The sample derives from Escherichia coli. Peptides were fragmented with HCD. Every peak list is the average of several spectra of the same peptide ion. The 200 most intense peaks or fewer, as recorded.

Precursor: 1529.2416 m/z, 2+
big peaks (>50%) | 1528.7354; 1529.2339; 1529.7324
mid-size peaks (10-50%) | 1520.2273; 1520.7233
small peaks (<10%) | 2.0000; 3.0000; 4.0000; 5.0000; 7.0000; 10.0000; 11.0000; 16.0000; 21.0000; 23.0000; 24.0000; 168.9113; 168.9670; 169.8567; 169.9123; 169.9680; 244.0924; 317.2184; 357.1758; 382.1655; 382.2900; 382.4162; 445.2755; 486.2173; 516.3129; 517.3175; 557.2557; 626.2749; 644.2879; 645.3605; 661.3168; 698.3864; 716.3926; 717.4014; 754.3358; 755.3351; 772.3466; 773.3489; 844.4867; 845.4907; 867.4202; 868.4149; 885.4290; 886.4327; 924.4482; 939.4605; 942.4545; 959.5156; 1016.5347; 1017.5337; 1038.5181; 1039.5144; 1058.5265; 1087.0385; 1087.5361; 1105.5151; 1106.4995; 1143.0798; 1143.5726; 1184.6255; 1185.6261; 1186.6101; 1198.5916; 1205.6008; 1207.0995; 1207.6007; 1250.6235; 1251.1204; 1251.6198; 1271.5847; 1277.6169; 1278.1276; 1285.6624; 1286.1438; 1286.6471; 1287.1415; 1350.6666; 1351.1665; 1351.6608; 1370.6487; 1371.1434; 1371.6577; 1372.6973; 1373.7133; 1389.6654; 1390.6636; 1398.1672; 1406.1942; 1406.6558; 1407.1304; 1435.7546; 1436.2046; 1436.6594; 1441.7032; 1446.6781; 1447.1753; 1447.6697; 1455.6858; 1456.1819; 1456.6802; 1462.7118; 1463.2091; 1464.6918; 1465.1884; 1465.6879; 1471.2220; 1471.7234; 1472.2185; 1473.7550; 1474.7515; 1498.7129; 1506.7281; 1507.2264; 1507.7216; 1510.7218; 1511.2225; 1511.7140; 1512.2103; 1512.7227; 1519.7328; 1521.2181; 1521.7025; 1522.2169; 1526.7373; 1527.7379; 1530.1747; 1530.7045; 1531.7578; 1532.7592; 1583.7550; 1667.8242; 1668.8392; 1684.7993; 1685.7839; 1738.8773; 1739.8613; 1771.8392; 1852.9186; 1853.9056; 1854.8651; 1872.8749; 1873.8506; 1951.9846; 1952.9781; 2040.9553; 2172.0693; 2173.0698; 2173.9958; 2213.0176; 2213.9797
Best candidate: DAGIEASQIGYVN[Deamidated]AHGTSTPAGDKAEAQAVK - 99%
Mods: deamidation on N13; Formula: C129H205N37O49; Share of listed intensity explained: 60%; Cleavages seen: 25 of 30
Labelled peaks:
m/z 244.0924: b3
m/z 317.2184: y3
m/z 357.1758: b4
m/z 445.2755: y4
m/z 486.2173: b5
m/z 516.3129: y5
m/z 517.3175: y5 iso1
m/z 557.2557: b6
m/z 626.2749: b7-H2O
m/z 644.2879: b7
m/z 645.3605: y6
m/z 698.3864: y7-H2O
m/z 716.3926: y7
m/z 717.4014: y7 iso1
m/z 754.3358: b8-H2O
m/z 755.3351: b8-H2O iso1
m/z 772.3466: b8
m/z 773.3489: b8 iso1
m/z 844.4867: y8
m/z 845.4907: y8 iso1
m/z 867.4202: b9-H2O
m/z 868.4149: b9-H2O iso1
m/z 885.4290: b9
m/z 886.4327: b9 iso1
m/z 924.4482: b10-H2O
m/z 942.4545: b10
m/z 959.5156: y9
m/z 1016.5347: y10
m/z 1017.5337: y10 iso1
m/z 1058.5265: y21^2+
m/z 1087.0385: y22^2+
m/z 1087.5361: y22^2+ iso1
m/z 1105.5151: b11
m/z 1184.6255: y12
m/z 1185.6261: y12 iso1
m/z 1186.6101: y12 iso2
m/z 1271.5847: b26^2+
m/z 1277.6169: y26-H2O^2+
m/z 1278.1276: y26-H2O^2+ iso1
m/z 1285.6624: y13
m/z 1372.6973: y14
m/z 1373.7133: y14 iso1
m/z 1406.6558: b29^2+
m/z 1436.2046: y29^2+
m/z 1447.1753: b30-H2O^2+
m/z 1447.6697: b30-H2O^2+ iso1
m/z 1462.7118: y30-H2O^2+
m/z 1463.2091: y30-H2O^2+ iso1
m/z 1473.7550: y15
m/z 1474.7515: y15 iso1
m/z 1520.2273: p-H2O^2+
m/z 1520.7233: p-H2O^2+ iso1
m/z 1521.2181: p-H2O^2+ iso2
m/z 1521.7025: p-H2O^2+ iso3
m/z 1529.2339: p^2+
m/z 1529.7324: p^2+ iso1
m/z 1667.8242: y17
m/z 1668.8392: y17 iso1
m/z 1738.8773: y18
m/z 1739.8613: y18 iso1
m/z 1873.8506: b19
m/z 2213.9797: b23